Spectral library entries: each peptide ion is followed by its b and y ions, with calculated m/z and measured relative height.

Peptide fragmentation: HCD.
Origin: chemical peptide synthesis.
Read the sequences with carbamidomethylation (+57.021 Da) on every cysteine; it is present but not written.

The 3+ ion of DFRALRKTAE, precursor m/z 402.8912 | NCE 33
148.0604 100 y1
210.1055 2 b3^2+
219.0975 13 y2
263.1026 3 b2
359.2163 4 y6^2+
380.2166 11 b6^2+
394.7349 6 y7^2+
419.2037 9 b3
444.2641 17 b7^2+
472.7854 44 y8^2+
490.2408 6 b4
494.7880 24 b8^2+
530.3065 29 b9^2+
546.3196 4 y9^2+
603.3250 2 b5
604.3413 3 y5
717.4254 2 y6
759.4260 3 b6

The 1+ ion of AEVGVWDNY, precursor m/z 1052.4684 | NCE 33
182.0812 5 y1
201.0870 44 b2
296.1241 37 y2
300.1554 25 b3
357.1768 100 b4
411.1510 10 y3
456.2453 33 b5
642.3246 19 b6
757.3515 8 b7
852.3887 4 y7
871.3945 3 b8

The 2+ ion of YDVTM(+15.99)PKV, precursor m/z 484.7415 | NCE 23
118.0863 2 y1
246.1812 2 y2
279.0975 78 b2
343.2340 20 y3
345.6964 5 y6^2+
378.1660 11 b3
426.2020 4 b7^2+
479.2137 3 b4
490.2694 10 y4
591.3171 57 y5
626.2490 5 b5
690.3855 100 y6
805.4124 58 y7
851.3968 1 b7

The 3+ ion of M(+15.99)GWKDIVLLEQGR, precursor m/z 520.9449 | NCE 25
175.1190 2 y1
232.1404 8 y2
245.1244 2 y4^2+
301.6665 16 y5^2+
358.2085 18 y6^2+
360.1990 33 y3
374.1783 7 b6^2+
391.1435 3 b3
407.7427 2 y7^2+
423.7126 16 b7^2+
480.2546 18 b8^2+
489.2416 97 y4
536.7966 5 b9^2+
601.3179 1 b10^2+
602.3256 100 y5
634.2654 6 b5
707.3961 1 y12^2+
715.4097 67 y6
747.3494 48 b6
814.4781 5 y7
846.4178 64 b7
959.5019 31 b8
1072.5859 3 b9